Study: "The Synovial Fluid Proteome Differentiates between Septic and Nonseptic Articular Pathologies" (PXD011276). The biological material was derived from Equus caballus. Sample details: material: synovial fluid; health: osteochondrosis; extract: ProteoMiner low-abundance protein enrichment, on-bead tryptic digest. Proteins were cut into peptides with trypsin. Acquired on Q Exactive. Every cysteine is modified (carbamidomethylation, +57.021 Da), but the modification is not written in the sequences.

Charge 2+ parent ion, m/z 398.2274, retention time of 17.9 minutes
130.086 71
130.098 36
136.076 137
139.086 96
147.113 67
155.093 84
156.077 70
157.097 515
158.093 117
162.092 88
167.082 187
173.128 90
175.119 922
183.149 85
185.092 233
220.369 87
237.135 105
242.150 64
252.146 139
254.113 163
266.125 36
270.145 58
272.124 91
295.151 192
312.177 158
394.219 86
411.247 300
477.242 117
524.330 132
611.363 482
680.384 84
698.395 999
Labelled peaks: 175.119 (y1 +R), 312.177 (y2 +H), 411.247 (y3 +V), 524.330 (y4 +I), 611.363 (y5 +S), 698.395 (y6 +S), 185.092 (b2 +PS), 272.124 (b3 +S), 158.093 (y1-NH3), 295.151 (y2-NH3), 394.219 (y3-NH3), 680.384 (y6-H2O), 167.082 (b2-H2O), 254.113 (b3-H2O), 157.097 (a2), 237.135 (internal VH)
Plausible peptides:
* PSSIVHR: high, 99%
Modified residues: none
Elemental formula: C34H58N12O10
Calculated mass: 794.4399 Da
Explained intensity: 78%
Species: Equus caballus
Neutral mass: 794.440 Da
Peptide ends: one end was not made by the enzyme